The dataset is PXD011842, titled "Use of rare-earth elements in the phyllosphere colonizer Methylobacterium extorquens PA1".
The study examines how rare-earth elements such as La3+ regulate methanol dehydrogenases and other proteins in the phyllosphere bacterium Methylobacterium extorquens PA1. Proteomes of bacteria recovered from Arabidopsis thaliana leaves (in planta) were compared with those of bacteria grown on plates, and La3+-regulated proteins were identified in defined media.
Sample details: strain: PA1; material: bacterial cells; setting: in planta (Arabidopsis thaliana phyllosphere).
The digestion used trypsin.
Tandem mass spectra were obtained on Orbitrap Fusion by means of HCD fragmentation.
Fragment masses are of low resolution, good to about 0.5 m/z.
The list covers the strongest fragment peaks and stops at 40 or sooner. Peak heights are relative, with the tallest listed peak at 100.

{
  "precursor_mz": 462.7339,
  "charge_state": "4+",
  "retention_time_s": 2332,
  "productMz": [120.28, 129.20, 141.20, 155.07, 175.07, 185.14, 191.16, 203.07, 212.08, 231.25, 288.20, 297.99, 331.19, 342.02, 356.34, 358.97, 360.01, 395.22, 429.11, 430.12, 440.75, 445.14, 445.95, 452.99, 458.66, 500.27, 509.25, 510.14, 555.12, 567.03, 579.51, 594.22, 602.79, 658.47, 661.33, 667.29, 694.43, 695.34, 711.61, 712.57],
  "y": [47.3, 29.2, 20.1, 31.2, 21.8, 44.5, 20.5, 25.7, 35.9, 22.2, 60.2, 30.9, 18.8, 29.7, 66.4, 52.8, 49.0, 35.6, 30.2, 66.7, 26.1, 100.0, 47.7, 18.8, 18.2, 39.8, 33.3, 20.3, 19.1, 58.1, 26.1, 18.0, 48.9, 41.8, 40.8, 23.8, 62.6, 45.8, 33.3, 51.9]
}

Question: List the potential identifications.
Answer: APEAFEADLDKAEASKR
Est. probability: 99%

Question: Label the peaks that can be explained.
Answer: y1 (175.07) | y4++ (231.25) | y6 (661.33) | y6++ (331.19) | y8++ (452.99) | y9++ (509.25) | y10++ (567.03) | y11++ (602.79) | y12++ (667.29) | y12+++ (445.14) | b3 (297.99) | b11++ (594.22) | b13++ (694.43) | a2 (141.20) | immonium F (120.28)

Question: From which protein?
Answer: DUF3072 domain-containing protein (BK022_06860, A0A1S1PBB4), residues 60 to 76.